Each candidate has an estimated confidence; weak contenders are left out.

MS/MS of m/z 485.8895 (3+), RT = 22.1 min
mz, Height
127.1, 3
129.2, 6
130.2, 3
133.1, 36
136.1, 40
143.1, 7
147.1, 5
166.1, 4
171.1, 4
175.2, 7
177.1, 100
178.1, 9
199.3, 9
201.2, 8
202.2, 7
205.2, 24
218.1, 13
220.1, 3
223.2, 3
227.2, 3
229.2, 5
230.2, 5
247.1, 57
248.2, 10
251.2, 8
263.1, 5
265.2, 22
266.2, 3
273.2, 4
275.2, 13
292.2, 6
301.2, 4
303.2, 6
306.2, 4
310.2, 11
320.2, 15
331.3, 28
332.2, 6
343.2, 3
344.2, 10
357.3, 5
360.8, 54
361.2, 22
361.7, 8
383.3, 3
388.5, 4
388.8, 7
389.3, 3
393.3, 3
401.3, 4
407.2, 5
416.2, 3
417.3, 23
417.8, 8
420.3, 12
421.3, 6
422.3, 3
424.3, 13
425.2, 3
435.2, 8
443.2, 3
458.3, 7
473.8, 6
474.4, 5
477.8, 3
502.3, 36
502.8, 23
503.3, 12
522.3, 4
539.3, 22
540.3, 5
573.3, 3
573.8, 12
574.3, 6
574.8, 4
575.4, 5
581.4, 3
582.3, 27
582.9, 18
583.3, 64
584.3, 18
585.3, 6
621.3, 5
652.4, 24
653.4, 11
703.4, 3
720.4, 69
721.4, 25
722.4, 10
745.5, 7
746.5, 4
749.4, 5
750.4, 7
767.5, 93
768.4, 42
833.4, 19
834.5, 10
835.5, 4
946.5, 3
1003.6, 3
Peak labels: 175.2 -> y1 +R; 306.2 -> y2 +M; 420.3 -> y3 +N; 583.3 -> y4 +Y; 720.4 -> y5 +H; 360.8 -> y5^2; 833.4 -> y6 +I; 417.3 -> y6^2; 946.5 -> y7 +L; 473.8 -> y7^2; 1003.6 -> y8 +G; 502.3 -> y8^2; 582.3 -> y9^2 +C(cam); 275.2 -> b2-H2O; 435.2 -> b3-H2O; 265.2 -> a2; 136.1 -> imm Y; 584.3 -> y4 iso1; 721.4 -> y5 iso1; 834.5 -> y6 iso1
Best hit: EYC(cam)GLIHYNMR 0.99
Modifications: carbamidomethylation on C3
Mass error: +2.2 ppm
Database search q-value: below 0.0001
Protein match: Cytochrome c oxidase subunit II (Nmar_0183, A9A1V8)
Location: 123-133
Protein's organism: Nitrosopumilus maritimus

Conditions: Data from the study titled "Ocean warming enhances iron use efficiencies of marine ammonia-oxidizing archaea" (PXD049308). The biological material was derived from Nitrosopumilus maritimus SCM1. Sample conditions: strain: SCM1; material: whole cells; medium: trace metal clean medium with 1 mM ammonia. Digestion enzyme: trypsin. Measurements were performed with Orbitrap Fusion as the instrument. Expect fragment mass errors of up to 0.5 m/z.